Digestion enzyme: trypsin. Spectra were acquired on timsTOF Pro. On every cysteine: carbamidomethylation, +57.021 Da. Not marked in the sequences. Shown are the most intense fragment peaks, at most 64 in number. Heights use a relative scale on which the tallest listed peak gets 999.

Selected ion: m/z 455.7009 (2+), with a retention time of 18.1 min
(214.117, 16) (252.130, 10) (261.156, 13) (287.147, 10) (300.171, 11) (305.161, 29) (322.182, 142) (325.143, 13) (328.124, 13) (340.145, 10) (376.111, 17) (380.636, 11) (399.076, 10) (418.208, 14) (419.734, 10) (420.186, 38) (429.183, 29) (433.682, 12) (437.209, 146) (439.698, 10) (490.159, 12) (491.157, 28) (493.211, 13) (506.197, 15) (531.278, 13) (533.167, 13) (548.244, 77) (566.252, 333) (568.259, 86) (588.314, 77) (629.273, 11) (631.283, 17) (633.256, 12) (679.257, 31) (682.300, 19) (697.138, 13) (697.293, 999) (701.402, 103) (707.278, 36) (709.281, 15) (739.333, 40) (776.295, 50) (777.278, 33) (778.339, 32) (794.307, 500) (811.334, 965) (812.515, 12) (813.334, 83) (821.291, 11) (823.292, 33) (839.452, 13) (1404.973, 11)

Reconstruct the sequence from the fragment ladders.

Precursor at m/z 455.7009 and 2+, hence neutral mass 909.387 Da.

y ladder as read from the C-terminus, with water plus a proton (19.018) as the base:
y2 322.182: +303.164 = a gap that may be F + R (this step gives no order)
y3 437.209: +115.027 = D
y4 566.252: +129.043 = E
y5 697.293: +131.041 = M
y6 811.334: +114.041 = N
Beyond the last y ion, up to the whole peptide (MH+): 99.06 = V

Together the steps give VNMED<gap 303.164>, with each open stretch written as its mass.

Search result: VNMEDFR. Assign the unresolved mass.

303.164 = FR (calculated 303.170)
Total: 909.401 Da calculated, 909.387 Da from the precursor.

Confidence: almost certain, 99%
Interpreted peaks:
- b2, 214.117
- y2-NH3, 305.161
- y2, 322.182
- y5-H2O^2+, 340.145
- int. MED, 376.111
- y3-NH3, 420.186
- y3, 437.209
- int. NMED, 490.159
- y4-H2O, 548.244
- y4, 566.252
- y5, 697.293
- y6-NH3, 794.307
- y6, 811.334